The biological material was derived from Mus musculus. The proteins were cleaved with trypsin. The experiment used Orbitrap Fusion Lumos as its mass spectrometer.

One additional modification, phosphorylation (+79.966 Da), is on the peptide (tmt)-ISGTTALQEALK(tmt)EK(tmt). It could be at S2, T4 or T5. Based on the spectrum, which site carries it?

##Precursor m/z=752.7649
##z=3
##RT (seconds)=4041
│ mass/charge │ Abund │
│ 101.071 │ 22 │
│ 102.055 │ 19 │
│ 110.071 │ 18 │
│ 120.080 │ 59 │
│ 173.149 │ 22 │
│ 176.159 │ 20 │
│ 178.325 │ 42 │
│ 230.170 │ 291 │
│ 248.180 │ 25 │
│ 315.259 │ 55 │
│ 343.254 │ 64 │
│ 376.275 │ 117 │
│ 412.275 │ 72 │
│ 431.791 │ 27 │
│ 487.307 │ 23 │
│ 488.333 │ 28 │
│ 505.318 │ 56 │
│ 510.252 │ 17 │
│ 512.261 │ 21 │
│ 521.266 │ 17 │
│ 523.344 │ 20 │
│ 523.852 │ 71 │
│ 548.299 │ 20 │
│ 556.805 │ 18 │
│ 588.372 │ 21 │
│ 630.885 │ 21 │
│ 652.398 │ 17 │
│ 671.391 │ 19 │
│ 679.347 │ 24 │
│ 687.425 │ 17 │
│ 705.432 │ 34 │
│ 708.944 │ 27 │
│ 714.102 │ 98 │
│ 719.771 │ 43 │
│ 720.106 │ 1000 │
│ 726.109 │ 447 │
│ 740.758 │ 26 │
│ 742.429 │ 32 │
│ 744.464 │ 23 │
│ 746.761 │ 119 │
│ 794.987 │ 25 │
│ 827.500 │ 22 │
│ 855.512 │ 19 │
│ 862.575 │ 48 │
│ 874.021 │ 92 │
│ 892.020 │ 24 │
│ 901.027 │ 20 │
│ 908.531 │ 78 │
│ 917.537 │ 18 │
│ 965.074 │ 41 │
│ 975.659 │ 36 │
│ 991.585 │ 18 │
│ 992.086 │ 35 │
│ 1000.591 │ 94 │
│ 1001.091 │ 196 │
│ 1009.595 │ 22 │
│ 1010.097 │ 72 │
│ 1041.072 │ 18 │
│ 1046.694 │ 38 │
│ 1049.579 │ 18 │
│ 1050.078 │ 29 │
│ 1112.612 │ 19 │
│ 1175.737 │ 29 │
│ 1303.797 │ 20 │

The location is S2: (tmt)-IS(ph)GTTALQEALK(tmt)EK(tmt). Evidence: b2 at 510.252 and y12++ at 874.021. Fits S2. Does not fit T4. A modification at S2 accounts for b2 at 510.252, y10++ at 794.987 and y12++ at 874.021, whereas one at T5 does not.

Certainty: very strong
Peak identities: {"101.071": "imm. Q", "102.055": "imm. E", "230.170": "tag ion", "315.259": "a1", "343.254": "b1", "376.275": "y1", "412.275": "b2-H3PO4", "431.791": "y3++", "487.307": "y2-H2O", "488.333": "y4++", "505.318": "y2", "510.252": "b2", "523.852": "y5++", "588.372": "y6++", "652.398": "y7++", "671.391": "b5-H3PO4", "708.944": "y8++", "720.106": "prec-H3PO4+++", "742.429": "b6-H3PO4", "744.464": "y9++", "746.761": "prec-H2O+++", "794.987": "y10++", "827.500": "b12-H3PO4++", "855.512": "b7-H3PO4", "862.575": "y3", "874.021": "y12++", "892.020": "b13-H3PO4++", "908.531": "y13-H3PO4++", "975.659": "y4", "1046.694": "y5", "1112.612": "b9-H3PO4", "1175.737": "y6", "1303.797": "y7"}